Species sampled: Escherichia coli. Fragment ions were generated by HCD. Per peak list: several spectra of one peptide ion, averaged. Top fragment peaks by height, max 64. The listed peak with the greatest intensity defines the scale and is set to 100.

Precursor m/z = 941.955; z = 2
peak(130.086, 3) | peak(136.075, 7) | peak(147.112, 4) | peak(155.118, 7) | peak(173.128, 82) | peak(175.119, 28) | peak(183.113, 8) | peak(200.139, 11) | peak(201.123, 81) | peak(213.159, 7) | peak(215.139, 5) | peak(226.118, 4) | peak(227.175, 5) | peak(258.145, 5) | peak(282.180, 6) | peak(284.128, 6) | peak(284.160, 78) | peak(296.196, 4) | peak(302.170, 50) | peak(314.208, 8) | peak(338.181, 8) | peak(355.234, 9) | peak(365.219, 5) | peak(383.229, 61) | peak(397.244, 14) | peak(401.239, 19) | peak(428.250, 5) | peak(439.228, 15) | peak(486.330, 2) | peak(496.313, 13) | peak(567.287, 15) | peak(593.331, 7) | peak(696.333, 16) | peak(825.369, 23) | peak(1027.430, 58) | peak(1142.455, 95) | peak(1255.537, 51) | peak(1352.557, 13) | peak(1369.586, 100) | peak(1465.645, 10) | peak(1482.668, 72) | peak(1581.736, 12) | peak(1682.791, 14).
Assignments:
y11	1369.59
y9	1142.46
a2	173.13
b2	201.12
b3-H2O	284.16
y12	1482.67
b4-H2O	383.23
y8	1027.43
y10	1255.54
b3	302.17
y1	175.12
y6	825.37
b4	401.24
y5	696.33
y4	567.29
y3	439.23
y14	1682.79
b5-H2O	496.31
y11-NH3	1352.56
y13	1581.74
y12-NH3	1465.65
y2	338.18
internal TVL	314.21
b2-H2O	183.11
imm(Y)	136.08
internal VL	213.16
internal TVLN	428.25
internal TVL-H2O	296.20
Hits:
1. TVTVLNLDSDEEQTYR (prob. 99%)
Elemental formula: C79H127N21O32; Backbone bonds with an ion: 13 of 15; Protein match: Transcription elongation factor GreA (greA, P0A6W5); Position in protein: 91-106